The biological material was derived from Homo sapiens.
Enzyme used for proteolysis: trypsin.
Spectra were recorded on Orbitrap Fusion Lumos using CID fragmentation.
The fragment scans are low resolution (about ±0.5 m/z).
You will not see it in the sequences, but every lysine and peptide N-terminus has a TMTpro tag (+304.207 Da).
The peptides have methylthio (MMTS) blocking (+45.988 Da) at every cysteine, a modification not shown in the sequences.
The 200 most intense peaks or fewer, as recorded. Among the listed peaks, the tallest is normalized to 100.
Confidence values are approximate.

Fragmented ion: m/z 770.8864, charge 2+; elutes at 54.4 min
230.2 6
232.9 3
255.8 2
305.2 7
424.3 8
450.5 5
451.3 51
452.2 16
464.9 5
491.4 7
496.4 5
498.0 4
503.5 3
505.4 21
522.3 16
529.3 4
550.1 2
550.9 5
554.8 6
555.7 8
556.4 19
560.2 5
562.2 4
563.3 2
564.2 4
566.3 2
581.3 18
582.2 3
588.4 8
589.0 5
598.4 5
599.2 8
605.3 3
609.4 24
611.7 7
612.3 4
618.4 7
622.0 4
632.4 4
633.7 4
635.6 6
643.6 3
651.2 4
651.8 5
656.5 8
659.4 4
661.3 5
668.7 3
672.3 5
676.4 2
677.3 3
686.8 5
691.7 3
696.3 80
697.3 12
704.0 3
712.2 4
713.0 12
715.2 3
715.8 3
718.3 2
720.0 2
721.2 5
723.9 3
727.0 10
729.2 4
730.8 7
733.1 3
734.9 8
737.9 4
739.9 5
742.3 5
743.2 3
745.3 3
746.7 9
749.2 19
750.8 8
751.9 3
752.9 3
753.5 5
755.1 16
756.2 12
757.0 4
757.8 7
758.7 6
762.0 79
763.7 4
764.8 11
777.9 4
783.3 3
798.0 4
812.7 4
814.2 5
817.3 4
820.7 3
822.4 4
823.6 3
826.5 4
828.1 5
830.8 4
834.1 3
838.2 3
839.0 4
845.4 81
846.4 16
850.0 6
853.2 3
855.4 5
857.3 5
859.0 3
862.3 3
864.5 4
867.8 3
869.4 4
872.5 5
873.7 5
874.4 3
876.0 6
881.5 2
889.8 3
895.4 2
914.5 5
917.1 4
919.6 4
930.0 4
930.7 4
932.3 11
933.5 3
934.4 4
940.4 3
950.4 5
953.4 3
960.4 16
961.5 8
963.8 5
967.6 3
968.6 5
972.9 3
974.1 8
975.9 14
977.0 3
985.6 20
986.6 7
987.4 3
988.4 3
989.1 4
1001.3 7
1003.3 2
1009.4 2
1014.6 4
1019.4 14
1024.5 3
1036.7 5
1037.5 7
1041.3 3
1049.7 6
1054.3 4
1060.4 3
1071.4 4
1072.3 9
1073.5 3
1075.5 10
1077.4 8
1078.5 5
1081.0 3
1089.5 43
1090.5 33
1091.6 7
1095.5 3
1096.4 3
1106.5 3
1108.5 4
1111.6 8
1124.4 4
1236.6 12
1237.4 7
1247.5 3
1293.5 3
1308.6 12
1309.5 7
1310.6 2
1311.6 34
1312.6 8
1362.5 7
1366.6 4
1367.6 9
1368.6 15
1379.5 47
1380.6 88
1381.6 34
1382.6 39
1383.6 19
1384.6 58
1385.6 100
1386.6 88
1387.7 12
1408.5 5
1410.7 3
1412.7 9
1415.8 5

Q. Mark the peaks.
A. 424.3 a1, 451.3 y1, 452.2 b1, 522.3 y2, 581.3 b2, 582.2 b2 13C, 609.4 y3, 696.3 b3 or y4, 762.0 precursor-H2O(2+), 845.4 y5, 846.4 y5 13C, 932.3 b5, 933.5 b5 13C, 960.4 y6, 961.5 y6 13C, 1019.4 b6, 1071.4 y7-H2O, 1072.3 b7-H2O, 1073.5 b7-H2O 13C, 1089.5 y7

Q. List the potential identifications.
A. FEDCSSAK (almost certain)